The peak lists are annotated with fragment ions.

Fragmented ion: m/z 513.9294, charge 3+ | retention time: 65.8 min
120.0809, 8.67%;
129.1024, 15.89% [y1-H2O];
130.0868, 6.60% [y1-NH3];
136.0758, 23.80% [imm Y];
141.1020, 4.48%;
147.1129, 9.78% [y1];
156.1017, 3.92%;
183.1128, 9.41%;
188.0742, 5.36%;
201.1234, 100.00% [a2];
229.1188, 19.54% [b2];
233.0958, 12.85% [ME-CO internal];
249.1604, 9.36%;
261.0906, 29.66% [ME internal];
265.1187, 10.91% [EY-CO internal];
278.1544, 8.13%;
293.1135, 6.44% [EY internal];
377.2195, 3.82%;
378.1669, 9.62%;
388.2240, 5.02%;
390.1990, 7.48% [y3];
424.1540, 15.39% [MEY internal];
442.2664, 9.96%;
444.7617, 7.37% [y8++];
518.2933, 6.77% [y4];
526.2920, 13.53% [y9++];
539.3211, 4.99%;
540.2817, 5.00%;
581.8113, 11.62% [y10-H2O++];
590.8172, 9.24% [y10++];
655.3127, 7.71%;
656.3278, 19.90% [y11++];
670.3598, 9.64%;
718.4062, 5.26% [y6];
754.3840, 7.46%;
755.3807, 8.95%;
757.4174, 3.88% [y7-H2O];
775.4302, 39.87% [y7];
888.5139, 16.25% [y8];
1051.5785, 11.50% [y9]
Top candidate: DLMEYLGSLKNEK
P(correct): 0.99
Mods: none
Error: +0.9 ppm
Intensity explained: 77%
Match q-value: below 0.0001
Observed mass: 1538.766 Da

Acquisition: The sample material stems from Maribacter sp. MAR_2009_72. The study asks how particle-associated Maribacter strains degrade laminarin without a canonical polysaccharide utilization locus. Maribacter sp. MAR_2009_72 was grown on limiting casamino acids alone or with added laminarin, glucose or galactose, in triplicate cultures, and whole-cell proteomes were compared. Sample details: strain: MAR_2009_72 (DSM 29384); material: cells; medium: HaHa_100V with 0.3 g/L casamino acids; treatment: galactose; dose: 2 g/L; time: harvest at OD600 0.25. enzyme=trypsin. The measurements used Q Exactive HF as the mass spectrometer and HCD for fragmentation.